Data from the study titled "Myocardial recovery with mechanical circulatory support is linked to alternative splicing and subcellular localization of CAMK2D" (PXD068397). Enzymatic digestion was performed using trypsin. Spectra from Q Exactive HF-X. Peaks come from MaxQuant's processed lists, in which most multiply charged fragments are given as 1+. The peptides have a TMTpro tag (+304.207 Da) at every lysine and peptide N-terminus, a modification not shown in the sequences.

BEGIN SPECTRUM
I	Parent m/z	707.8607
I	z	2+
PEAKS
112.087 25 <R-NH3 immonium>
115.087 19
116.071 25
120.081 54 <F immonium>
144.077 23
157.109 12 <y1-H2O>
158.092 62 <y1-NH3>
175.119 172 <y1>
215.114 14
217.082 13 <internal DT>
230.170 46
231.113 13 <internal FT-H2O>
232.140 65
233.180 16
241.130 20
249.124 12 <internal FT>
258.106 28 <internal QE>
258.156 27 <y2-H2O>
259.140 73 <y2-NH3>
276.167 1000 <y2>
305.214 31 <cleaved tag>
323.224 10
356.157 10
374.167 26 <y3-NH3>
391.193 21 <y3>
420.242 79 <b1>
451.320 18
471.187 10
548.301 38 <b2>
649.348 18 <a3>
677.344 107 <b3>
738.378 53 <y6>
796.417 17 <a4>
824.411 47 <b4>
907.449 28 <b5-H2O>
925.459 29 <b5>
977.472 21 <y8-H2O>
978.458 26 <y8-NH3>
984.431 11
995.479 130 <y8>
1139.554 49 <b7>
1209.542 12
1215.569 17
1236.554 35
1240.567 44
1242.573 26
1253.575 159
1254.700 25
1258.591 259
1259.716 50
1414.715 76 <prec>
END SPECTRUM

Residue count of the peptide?
9 amino acid residues.

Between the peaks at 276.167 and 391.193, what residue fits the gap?
The step is 115.026; aspartate (D) has residue mass 115.027 and matches it.

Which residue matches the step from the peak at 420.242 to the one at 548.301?
Taking the difference yields 128.059, in agreement with glutamine (Q), residue mass 128.059.

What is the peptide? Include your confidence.
DQEFTVDTR, 0.99

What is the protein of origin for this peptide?
Filamin-B (FLNB, O75369), residues 961 to 969.

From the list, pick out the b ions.
b1, b2, b3, b4, b5 and b7.